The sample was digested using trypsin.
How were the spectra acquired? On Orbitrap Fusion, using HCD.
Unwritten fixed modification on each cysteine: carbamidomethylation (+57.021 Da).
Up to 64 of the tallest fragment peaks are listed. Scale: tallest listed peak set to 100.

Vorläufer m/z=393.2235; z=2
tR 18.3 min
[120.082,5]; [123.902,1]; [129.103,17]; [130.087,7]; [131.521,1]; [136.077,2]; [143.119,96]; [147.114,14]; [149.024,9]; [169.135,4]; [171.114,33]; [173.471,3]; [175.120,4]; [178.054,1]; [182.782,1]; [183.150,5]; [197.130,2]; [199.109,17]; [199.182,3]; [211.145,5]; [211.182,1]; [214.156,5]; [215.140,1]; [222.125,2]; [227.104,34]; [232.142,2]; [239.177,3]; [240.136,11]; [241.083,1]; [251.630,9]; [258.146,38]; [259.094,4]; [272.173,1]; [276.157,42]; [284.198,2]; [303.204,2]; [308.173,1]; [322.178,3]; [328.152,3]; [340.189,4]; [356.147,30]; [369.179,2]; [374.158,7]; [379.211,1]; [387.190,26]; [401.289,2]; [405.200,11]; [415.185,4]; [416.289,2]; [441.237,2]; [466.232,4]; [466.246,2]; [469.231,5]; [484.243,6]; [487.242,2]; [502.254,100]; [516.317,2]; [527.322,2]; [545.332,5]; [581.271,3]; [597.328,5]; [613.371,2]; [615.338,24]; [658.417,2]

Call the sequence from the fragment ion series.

A precursor at m/z 393.2235 with charge 2+ means a neutral mass of 784.432 Da.

Reading from the C-terminal end, the y series starts at water plus a proton (19.018):
y1 147.114: +128.096 = K
y2 276.157: +129.043 = E
y3 405.200: +129.043 = E
y4 502.254: +97.054 = P
y5 615.338: +113.084 = L/I
Going from the last y ion to the whole peptide (MH+): 170.10 = a gap that could be A + V, or G + L/I

Take a proton (1.007) as the start and read the b series from the N-terminus:
b2 171.114: +170.107 = a gap that could be A + V, or G + L/I
b3 284.198: +113.084 = L/I

Combined: [170.107]LPEEK. These steps give only the mass of each gap. Leu and Ile weigh the same, so both are written L.

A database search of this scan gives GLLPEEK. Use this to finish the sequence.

GL weighs 170.106, for the gap of 170.107.
Calculated mass 784.433 Da; observed 784.432 Da.

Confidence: 0.95
Ion assignments:
y1 147.114
y2 276.157
y3 405.200
y4 502.254
y4 2+ 251.630
y5 615.338
y5 2+ 308.173
b2 171.114
b3 284.198
y1-H2O 129.103
y1-NH3 130.087
y2-H2O 258.146
y3-H2O 387.190
y4-H2O 484.243
y5-H2O 597.328
a2 143.119
internal-LP-CO 183.150
internal-PE-CO 199.109
internal-LP 211.145
internal-PE 227.104
internal-EE-H2O 241.083
internal-EE 259.094
internal-LPE-H2O 322.178
internal-LPE 340.189
internal-PEE 356.147
internal-LPEE 469.231